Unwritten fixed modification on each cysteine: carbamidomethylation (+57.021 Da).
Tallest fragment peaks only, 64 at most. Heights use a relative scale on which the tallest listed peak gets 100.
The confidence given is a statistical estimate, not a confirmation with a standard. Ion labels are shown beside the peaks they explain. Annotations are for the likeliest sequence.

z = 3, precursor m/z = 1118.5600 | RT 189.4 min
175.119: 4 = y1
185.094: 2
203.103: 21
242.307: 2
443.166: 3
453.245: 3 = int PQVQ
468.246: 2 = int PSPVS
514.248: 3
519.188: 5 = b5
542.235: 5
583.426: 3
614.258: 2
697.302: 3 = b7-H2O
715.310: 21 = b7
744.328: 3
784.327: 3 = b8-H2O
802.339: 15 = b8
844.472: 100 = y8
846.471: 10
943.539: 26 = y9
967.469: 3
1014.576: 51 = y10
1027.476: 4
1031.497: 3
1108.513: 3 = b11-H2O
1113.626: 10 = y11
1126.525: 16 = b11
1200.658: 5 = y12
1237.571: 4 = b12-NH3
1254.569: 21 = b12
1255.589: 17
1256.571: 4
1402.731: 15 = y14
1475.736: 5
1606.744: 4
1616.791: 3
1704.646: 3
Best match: SCSPSPVSPQVQPQAADTISDSVAVPASLLGMR selected as M+1
Posterior probability: 0.90
Molecular formula: C141H234N40O50S2; Theoretical neutral mass: 3351.6439 Da; Bond coverage: 12 of 32

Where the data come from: Species sampled: Homo sapiens. Conditions of this sample: material: cell line. The protein sample was treated with trypsin for digestion. Frag. method: HCD.